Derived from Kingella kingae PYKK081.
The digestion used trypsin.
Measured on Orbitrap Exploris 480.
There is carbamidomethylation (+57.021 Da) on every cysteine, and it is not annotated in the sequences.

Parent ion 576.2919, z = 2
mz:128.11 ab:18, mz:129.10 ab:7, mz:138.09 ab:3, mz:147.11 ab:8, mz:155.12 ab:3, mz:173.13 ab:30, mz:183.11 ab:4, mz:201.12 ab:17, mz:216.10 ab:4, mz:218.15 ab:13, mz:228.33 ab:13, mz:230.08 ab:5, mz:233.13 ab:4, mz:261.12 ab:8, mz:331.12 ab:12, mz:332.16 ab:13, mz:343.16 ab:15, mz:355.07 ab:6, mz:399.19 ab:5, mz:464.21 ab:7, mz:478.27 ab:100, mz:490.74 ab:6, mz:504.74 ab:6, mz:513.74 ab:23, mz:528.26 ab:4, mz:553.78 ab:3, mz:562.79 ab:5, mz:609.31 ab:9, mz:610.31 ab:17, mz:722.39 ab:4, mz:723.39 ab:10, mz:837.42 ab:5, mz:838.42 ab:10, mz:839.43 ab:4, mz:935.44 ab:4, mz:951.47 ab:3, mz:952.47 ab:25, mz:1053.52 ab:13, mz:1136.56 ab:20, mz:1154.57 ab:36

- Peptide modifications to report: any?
  Negative.

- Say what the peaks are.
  [(478.27, "y4"), (173.13, "a2"), (201.12, "b2"), (343.16, "internal NDL"), (332.16, "internal PYA"), (218.15, "y2"), (331.12, "internal TND"), (609.31, "y5"), (147.11, "y1"), (129.10, "y1-H2O"), (837.42, "y7"), (183.11, "b2-H2O"), (722.39, "y6"), (951.47, "y8")]

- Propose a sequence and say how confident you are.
  VTNDLMPYAK (prob. 0.99)

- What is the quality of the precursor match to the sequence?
  We calculate m/z 576.2919, so the error is 0.0 ppm.